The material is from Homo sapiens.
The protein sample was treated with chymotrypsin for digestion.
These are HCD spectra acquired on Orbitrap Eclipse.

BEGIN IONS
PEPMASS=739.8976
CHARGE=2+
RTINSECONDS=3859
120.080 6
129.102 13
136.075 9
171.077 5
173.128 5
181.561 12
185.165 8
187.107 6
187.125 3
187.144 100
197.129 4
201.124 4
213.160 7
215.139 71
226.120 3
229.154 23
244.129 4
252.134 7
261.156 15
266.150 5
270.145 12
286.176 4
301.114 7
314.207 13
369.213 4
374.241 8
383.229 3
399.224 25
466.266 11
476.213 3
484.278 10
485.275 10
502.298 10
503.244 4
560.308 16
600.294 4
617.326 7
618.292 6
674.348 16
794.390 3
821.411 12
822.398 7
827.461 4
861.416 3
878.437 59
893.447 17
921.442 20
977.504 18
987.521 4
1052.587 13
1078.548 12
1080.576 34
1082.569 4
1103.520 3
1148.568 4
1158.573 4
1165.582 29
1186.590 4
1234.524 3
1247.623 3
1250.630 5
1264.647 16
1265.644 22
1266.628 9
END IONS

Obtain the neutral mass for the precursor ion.
With 1.00728 as the proton mass, (m/z − 1.00728) × 2 = 1477.781 Da.

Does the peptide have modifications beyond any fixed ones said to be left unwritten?
No, nothing to report.

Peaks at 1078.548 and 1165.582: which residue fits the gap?
The two peaks differ by 87.034; this matches serine (S), residue mass 87.032.

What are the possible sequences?
1. TIVSTVGFGDQINK: 99%

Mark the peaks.
187.14,a2
215.14,b2
878.44,y8
1165.58,y11
1265.64,y12+i
977.50,b10
1264.65,y12
674.35,y6
261.16,y2
314.21,b3
129.10,y1-H2O
1078.55,y10
821.41,y7
485.28,y4-NH3
502.30,y4
484.28,b5-H2O
185.17,int IV-CO
374.24,y3
617.33,y5
301.11,int GDQ
213.16,int IV
187.11,int VS
120.08,imm F
173.13,int TV-CO
201.12,int TV
244.13,y2-NH3
197.13,b2-H2O
1148.57,y11-NH3
600.29,y5-NH3
1247.62,y12-NH3
861.42,y8-NH3
383.23,b4-H2O

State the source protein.
Septin-6 (SEPTIN6, Q14141), residues 98 to 111.